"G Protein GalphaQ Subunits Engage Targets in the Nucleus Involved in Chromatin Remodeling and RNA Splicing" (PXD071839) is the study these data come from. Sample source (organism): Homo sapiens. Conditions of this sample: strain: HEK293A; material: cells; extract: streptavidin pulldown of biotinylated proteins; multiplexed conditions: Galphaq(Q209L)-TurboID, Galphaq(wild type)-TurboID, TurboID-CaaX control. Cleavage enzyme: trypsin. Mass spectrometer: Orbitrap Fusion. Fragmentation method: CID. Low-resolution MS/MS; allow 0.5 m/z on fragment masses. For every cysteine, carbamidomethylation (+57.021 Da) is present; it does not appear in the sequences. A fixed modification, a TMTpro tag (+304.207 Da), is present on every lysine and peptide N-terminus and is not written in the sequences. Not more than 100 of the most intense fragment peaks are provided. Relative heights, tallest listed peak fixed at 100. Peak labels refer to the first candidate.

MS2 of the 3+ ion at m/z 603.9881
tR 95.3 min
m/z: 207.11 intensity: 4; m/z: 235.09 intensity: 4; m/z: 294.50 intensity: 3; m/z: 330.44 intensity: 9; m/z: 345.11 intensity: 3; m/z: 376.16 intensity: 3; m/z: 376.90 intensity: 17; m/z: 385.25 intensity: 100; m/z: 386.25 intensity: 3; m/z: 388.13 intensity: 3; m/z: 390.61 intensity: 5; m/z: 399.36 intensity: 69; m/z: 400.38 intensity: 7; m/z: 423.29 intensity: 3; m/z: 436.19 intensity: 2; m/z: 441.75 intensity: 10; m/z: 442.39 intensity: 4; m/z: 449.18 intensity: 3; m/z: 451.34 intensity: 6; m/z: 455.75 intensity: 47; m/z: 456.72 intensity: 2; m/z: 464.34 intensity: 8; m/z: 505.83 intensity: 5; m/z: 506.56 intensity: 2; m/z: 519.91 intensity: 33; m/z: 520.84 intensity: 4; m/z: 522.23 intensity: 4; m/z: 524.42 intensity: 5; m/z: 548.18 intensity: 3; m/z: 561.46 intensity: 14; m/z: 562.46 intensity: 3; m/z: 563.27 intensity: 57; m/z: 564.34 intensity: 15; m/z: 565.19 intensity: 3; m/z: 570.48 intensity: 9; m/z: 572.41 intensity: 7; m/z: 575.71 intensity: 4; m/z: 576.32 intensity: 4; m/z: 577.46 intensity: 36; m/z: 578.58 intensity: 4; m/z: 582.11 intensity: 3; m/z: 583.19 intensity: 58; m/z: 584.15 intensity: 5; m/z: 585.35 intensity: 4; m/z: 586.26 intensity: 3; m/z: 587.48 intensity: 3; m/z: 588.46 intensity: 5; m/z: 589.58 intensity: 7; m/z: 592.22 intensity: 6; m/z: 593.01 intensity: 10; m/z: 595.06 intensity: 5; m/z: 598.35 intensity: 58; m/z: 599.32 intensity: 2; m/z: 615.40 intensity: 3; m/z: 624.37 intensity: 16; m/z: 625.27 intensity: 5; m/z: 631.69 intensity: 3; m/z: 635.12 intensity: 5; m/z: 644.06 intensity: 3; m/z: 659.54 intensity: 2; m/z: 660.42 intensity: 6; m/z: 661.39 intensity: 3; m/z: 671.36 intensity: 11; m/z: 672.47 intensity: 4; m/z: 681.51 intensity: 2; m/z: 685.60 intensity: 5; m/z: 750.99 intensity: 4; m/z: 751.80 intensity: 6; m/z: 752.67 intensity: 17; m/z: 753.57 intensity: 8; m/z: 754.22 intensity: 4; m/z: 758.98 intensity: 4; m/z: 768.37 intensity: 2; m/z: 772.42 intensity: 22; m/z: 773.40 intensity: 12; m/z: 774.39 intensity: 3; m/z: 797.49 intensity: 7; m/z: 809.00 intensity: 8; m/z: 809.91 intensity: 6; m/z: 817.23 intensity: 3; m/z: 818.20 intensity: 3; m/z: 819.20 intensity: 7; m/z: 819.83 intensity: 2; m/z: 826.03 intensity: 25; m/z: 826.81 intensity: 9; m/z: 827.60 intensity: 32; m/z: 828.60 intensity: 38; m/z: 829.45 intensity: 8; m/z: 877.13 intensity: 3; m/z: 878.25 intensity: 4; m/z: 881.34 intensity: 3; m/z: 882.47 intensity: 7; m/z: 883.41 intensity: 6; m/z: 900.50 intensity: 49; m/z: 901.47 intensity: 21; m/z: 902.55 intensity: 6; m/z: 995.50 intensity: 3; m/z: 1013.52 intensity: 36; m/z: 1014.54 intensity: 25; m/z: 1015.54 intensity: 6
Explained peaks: y3 +FTR at 423.29, y5 +FT at 671.36, y6 +T at 772.42, y7 +Q at 900.50, y8 +L at 1013.52, y10(2+) +PH at 624.37, b2 +GS at 449.18, b3 +N at 563.27, b4 +P at 660.42, b5 +H at 797.49, b5(2+) at 399.36, b6(2+) +L at 455.75, b7(2+) +Q at 519.91, b8(2+) +T at 570.48, y7-H2O(2+) at 441.75, b8-H2O(2+) at 561.46, p-H2O(3+) at 598.35, b3 M+1 at 564.34, b4 M+1 at 661.39, y5 M+1 at 672.47, y6 M+1 at 773.40, y7 M+1 at 901.47, y8 M+1 at 1014.54
Peptide matches:
#1 GSNPHLQTFTFTR - very high
Chemical formula: C75[13C]7H125N21[15N]2O23
Error: -3.8 ppm
Backbone bonds with an ion: 8 of 12
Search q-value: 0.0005
Protein's organism: Homo sapiens
Precursor neutral mass: 1808.942 Da
Order taken from the database: G1-S2, F9-T10, F11-R13